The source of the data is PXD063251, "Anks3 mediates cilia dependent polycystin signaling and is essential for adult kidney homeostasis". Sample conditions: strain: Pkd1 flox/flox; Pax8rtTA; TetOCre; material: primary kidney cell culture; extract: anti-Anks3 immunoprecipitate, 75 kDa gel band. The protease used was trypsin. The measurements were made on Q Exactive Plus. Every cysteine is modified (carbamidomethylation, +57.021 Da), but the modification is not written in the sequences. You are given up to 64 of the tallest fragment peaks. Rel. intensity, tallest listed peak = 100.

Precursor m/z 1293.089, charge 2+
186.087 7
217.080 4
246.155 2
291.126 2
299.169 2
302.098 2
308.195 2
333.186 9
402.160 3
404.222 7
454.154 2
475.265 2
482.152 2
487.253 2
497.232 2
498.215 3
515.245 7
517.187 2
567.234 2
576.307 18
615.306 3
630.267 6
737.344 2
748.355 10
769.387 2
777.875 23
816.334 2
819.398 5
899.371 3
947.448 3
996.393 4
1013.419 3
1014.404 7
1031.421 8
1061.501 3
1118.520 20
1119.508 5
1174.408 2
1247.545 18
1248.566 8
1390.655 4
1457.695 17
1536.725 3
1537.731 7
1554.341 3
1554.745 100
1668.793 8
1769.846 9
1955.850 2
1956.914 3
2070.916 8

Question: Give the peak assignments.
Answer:
246.155  y2 +AR
333.186  y3 +S
404.222  y4 +A
475.265  y5 +A
576.307  y6 +T
748.355  y8 +GD
819.398  y9 +A
947.448  y10 +Q
1061.501  y11 +N
1118.520  y12 +G
1247.545  y13 +E
1457.695  y15 +PI
1554.745  y16 +P
777.875  y16^2
1668.793  y17 +N
1769.846  y18 +T
2070.916  y21 +N[+0.9840]GE
217.080  b2 +SE
402.160  b4 +GQ
515.245  b5 +L
630.267  b6 +N[+0.9840]
816.334  b8 +GE
1031.421  b10 +TN
1536.725  y16-18
1537.731  y16-17
497.232  b5-18
498.215  b5-17
899.371  b9-18
1013.419  b10-18
1014.404  b10-17
186.087  int GQ
299.169  int GQL
302.098  int N[+0.9840]GE
308.195  int PPI

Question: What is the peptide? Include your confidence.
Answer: {"SEGQLN[+0.9840]GETNPPIEGNQAGDTAASAR": "confident"}

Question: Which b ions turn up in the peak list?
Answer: b2, b4, b5, b6, b8 and b10.

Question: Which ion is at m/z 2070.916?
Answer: That's y21 at m/z 2070.916, in other words the last 21 residues (NGETNPPIEGNQAGDTAASAR), charge 1+.